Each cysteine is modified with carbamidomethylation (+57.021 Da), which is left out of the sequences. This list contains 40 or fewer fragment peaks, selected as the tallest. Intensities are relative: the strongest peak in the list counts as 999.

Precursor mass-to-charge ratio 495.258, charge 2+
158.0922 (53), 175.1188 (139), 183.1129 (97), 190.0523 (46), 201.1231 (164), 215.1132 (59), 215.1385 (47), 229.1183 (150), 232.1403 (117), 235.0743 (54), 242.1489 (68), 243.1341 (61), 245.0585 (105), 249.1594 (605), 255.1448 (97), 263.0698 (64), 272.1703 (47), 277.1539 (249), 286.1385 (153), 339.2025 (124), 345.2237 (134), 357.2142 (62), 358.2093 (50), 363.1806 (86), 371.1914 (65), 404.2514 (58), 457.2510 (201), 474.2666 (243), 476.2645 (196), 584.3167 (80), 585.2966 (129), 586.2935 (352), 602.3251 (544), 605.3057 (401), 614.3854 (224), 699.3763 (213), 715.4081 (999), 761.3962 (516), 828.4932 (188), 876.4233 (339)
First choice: LN[Deamidated]GVELMGR - firm, 99%
Mods: deamidation on N2
Molecular formula: C41H72N12O14S
Calculated monoisotopic mass: 988.5012 Da
Organism: Bdellovibrio bacteriovorus
Neutral mass: 988.501 Da
Order not shown by the fragments: none
What each peak is:
- 761.3962: y(7)
- 605.3057: y(5)
- 876.4233: y(8)
- 476.2645: y(4)
- 201.1231: a(2)
- 286.1385: b(3)
- 229.1183: b(2)
- 175.1188: y(1)
- 232.1403: y(2)
- 363.1806: y(3)
- 215.1132: y(2)-NH3
- 158.0922: y(1)-NH3

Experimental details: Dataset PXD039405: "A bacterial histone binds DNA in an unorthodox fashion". Conditions of this sample: organism: Bdellovibrio bacteriovorus; material: cells; extract: whole cell extract; method: Q Exactive, HCD, 120 min gradient. The digest was prepared with trypsin. Fragment ions were generated by HCD.